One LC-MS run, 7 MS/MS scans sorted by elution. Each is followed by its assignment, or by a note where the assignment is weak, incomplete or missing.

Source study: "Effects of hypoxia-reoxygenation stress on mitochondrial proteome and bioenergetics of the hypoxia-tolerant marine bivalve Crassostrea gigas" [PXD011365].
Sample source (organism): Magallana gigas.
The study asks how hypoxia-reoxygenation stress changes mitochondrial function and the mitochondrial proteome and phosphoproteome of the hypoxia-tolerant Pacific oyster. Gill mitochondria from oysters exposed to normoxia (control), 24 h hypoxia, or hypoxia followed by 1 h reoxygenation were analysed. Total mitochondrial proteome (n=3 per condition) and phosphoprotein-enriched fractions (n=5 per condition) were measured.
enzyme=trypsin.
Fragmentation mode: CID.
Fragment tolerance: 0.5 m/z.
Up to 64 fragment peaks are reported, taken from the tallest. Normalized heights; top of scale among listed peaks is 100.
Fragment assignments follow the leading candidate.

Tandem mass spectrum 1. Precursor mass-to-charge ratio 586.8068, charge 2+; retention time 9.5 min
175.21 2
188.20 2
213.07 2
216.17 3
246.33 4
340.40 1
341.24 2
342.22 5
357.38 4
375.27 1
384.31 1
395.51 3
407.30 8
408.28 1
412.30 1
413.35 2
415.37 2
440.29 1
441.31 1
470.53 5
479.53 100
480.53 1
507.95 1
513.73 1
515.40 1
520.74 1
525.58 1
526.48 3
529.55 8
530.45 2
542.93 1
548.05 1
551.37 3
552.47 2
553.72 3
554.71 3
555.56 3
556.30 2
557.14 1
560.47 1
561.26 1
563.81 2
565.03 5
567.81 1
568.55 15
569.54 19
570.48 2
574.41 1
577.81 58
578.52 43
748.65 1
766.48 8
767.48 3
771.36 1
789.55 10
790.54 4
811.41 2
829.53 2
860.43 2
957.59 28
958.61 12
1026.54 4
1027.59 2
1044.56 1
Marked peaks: y8++ = 479.53 | prec-H2O++ = 577.81 | y8 = 957.59 | y8 isotope = 958.61 | y6 = 789.55 | b7 = 766.48 | y3 = 407.30 | b9 = 1026.54 | y6 isotope = 790.54 | y6++ = 395.51 | b2 = 216.17 | b7 isotope = 767.48 | b9 isotope = 1027.59 | y7 = 860.43 | y3 isotope = 408.28
Matches:
* NTPAPREPYK 99%
Precursor mass error: +0.4 ppm | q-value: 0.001

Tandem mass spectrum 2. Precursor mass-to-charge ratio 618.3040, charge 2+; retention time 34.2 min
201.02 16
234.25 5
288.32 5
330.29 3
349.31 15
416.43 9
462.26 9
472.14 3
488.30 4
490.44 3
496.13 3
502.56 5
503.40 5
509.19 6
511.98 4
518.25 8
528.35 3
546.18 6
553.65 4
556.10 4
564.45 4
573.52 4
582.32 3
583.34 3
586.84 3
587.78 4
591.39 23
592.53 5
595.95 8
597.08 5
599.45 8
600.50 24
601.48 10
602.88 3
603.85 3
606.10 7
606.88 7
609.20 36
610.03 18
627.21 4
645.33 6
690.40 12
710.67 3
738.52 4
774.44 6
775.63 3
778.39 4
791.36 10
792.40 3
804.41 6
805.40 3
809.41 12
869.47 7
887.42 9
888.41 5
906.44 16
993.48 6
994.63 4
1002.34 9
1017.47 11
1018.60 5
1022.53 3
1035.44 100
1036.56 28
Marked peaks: y9 = 1035.44 | prec-H2O++ = 609.20 | y9 isotope = 1036.56 | y5 = 591.39 | y8 = 906.44 | b2 = 201.02 | y3 = 349.31 | y6 = 690.40 | y9-H2O = 1017.47 | y7 = 791.36 | b9 = 1002.34 | b8 = 887.42 | y4 = 462.26 | y9++ or a5 = 518.25 | b8-H2O = 869.47 | b6 = 645.33 | b5 = 546.18 | y5 isotope = 592.53 | y2 = 234.25 | y9-H2O isotope = 1018.60 | b6-H2O = 627.21 | b3 = 330.29 | y7 isotope = 792.40
Matches:
* TVEDTVEIDSK 99%
Precursor mass error: +0.5 ppm | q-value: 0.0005

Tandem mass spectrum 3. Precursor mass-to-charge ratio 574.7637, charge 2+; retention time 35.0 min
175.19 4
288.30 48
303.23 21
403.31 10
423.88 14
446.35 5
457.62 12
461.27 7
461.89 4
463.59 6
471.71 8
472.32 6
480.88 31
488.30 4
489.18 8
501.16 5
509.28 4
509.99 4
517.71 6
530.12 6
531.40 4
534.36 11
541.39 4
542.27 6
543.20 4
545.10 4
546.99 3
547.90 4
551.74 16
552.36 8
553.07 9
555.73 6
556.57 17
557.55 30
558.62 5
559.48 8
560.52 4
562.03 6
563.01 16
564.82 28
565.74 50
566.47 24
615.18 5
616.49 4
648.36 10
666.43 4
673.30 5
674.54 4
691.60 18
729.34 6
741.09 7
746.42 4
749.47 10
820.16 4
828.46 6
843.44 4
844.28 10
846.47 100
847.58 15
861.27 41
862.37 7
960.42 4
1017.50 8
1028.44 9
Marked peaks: y7 = 846.47 | prec-H2O++ = 565.74 | y2 = 288.30 | b8 = 861.27 | y8++ = 480.88 | b3 = 303.23 | y7 isotope = 847.58 | y7++ = 423.88 | y4 = 534.36 | y3 = 403.31 | y6 = 749.47 | y5 = 648.36 | b8-NH3 = 844.28 | y9 = 1017.50 | b8 isotope = 862.37 | b7-NH3 = 729.34 | y7-H2O = 828.46 | b6 = 615.18 | b8-H2O = 843.44 | y1 = 175.19 | y9++ = 509.28 | b7 = 746.42
Matches:
* MGNPTNMDIR 99%
Precursor mass error: +1.2 ppm | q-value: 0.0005

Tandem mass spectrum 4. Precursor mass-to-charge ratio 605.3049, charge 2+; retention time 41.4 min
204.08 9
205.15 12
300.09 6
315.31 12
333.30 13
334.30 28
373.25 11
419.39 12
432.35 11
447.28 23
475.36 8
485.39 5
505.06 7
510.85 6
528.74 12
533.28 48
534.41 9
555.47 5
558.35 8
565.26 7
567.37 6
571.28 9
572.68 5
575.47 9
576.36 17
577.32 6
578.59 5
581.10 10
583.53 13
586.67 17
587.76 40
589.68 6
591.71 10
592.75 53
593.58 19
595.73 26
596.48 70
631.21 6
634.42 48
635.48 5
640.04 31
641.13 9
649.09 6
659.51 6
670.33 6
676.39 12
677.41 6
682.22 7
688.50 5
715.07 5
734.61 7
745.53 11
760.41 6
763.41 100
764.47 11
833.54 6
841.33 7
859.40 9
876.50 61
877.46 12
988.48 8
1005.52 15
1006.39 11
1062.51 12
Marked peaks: y7 = 763.41 | prec-H2O++ = 596.48 | y8 = 876.50 | y5 = 533.28 | y6 = 634.42 | b3 = 334.30 | b4 = 447.28 | b5 = 576.36 | y9 = 1005.52 | y3 = 333.30 | y3-H2O = 315.31 | y10 = 1062.51 | b2 = 205.15 | y4 = 432.35 | y9 isotope = 1006.39 | y7 isotope = 764.47 | y5 isotope = 534.41 | b8-H2O or y8-NH3 = 859.40 | y2 = 204.08 | b5-H2O = 558.35 | b9-H2O = 988.48 | b6 = 677.41 | b5 isotope = 577.32 | b7-H2O = 760.41 | y6 isotope = 635.48
Matches:
* FGEIETTVEGK 99%
Precursor mass error: +2.3 ppm | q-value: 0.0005

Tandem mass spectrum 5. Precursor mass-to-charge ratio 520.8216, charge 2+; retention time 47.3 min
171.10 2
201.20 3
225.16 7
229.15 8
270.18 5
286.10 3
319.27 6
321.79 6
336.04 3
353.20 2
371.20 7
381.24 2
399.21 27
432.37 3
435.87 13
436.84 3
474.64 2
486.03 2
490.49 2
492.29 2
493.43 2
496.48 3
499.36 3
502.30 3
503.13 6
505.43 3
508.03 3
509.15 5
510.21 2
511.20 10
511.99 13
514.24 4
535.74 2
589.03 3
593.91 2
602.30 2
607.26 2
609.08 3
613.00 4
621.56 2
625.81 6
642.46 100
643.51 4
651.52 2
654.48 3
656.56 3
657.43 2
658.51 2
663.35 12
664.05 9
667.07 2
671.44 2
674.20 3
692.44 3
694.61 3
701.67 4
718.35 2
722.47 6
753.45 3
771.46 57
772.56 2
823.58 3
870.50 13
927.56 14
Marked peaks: y6 = 642.46 | y7 = 771.46 | b4 = 399.21 | y9 = 927.56 | y8 = 870.50 | y8++ = 435.87 | prec-H2O++ = 511.99 | a4 = 371.20 | b7 = 722.47 | y6++ = 321.79 | y3 = 319.27 | b3 = 270.18 | y6 isotope = 643.51 | y7-H2O = 753.45 | y4 = 432.37 | b8 = 823.58 | y2-NH3 = 201.20 | b2 = 171.10 | b4-H2O = 381.24 | y7 isotope = 772.56
Matches:
* LGVEPILTAK 99%
Precursor mass error: +0.9 ppm | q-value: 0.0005

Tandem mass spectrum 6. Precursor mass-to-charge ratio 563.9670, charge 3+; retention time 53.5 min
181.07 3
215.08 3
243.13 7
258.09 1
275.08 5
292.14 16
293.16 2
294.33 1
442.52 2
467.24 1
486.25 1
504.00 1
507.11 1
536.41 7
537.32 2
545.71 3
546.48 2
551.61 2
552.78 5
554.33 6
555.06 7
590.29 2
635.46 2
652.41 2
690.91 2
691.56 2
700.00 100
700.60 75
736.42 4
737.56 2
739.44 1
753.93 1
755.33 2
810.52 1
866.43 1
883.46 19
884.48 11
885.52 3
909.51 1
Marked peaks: y12++ = 700.00 | y7-H2O = 883.46 | b2 = 292.14 | y7-H2O isotope = 884.48 | y9++ = 536.41 | b2-NH3 = 275.08 | y12-H2O++ = 690.91
Matches:
* YQPTEIGLHELYVK 60%

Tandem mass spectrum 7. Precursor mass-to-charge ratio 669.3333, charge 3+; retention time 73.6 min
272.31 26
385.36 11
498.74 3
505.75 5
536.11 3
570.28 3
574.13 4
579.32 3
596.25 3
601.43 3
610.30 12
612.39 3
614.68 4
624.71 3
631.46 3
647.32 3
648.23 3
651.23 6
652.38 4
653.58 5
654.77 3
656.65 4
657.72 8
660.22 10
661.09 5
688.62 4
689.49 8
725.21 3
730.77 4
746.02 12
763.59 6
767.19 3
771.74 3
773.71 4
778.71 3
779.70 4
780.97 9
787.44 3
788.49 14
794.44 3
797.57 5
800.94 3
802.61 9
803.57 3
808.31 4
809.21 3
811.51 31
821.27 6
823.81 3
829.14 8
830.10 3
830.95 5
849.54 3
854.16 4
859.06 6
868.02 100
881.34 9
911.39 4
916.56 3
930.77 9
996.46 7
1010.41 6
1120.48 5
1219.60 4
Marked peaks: b15++ = 868.02 | b14++ = 811.51 | y2 = 272.31 | b13++ = 746.02 | y3 = 385.36 | y16-H2O++ = 930.77 | b14-H2O++ = 802.61 | y8 = 996.46 | b7 = 797.57 | b16++ = 916.56 | y7 = 849.54 | y5 = 631.46 | b5 = 570.28
Matches:
* QLAEQNLNVFAM(ox)DMIPR 85%
* QLAEQNLNVFAMDM(ox)IPR 10%
The doubt is over which residue is modified.
Precursor mass error: +1.0 ppm | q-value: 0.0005